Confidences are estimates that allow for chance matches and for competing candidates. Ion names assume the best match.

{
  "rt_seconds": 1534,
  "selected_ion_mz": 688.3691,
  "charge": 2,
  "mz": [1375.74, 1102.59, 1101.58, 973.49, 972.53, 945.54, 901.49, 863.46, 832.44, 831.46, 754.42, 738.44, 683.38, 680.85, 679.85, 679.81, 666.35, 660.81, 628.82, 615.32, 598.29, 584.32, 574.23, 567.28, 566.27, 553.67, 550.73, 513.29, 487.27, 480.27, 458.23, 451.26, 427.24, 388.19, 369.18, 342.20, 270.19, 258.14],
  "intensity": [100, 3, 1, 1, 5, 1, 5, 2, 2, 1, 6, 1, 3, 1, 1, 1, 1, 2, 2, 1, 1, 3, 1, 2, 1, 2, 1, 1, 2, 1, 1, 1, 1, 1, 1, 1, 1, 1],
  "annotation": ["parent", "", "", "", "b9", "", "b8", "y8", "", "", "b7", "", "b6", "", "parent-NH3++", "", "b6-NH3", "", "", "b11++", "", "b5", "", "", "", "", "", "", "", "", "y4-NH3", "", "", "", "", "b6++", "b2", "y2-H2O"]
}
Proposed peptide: RLNEAVAFAQEK
Reliability: 99%
Elemental formula: C60H98N18O19 | Monoisotopic mass: 1374.7256 Da | Error: -1.4 ppm | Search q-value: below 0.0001 | Precursor neutral mass: 1374.724 Da | Residues the ladder does not order: R1-L2, N3-E4, Q10-E11

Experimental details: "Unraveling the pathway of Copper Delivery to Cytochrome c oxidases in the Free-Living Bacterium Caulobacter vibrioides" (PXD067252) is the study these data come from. The biological material was derived from Caulobacter vibrioides NA1000. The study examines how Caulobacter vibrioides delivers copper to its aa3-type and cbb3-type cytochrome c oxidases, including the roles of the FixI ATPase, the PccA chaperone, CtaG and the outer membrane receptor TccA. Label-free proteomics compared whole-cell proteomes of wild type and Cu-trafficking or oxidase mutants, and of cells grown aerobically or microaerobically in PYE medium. Sample conditions: strain: NA1000; material: whole cells. Protein digestion was performed with trypsin. What were the spectra measured on? timsTOF Pro.